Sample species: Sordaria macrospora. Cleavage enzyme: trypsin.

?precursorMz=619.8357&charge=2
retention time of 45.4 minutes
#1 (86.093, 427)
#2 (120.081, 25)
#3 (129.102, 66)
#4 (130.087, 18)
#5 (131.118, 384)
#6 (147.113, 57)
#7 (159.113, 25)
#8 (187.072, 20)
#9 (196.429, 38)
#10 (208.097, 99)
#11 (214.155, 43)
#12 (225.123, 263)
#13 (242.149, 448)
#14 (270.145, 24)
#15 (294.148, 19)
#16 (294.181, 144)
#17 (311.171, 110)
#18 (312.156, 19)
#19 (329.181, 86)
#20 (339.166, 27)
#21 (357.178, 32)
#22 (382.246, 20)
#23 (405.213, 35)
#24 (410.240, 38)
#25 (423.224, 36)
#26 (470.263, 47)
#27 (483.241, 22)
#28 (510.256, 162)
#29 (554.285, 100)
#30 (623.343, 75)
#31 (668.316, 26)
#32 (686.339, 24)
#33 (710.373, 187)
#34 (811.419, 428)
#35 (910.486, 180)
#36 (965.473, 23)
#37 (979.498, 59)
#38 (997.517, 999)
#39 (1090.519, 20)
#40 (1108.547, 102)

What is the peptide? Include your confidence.
LQSVTSLSEFK
Probability: 0.99

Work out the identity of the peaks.
997.517 is y9, 242.149 is b2, 811.419 is y7, 225.123 is b2-NH3, 710.373 is y6, 910.486 is y8, 510.256 is y4, 294.181 is y2, 311.171 is b3-H2O, 1108.547 is y10-NH3, 554.285 is y10-H2O++, 329.181 is b3, 623.343 is y5, 129.102 is y1-H2O, 147.113 is y1, 214.155 is a2, 410.240 is b4-H2O, 423.224 is y3, 405.213 is y3-H2O, 120.081 is imm. F, 312.156 is b3-NH3, 130.087 is y1-NH3

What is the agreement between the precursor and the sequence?
The calculated value is m/z 619.8350, and the resulting error is +1.2 ppm.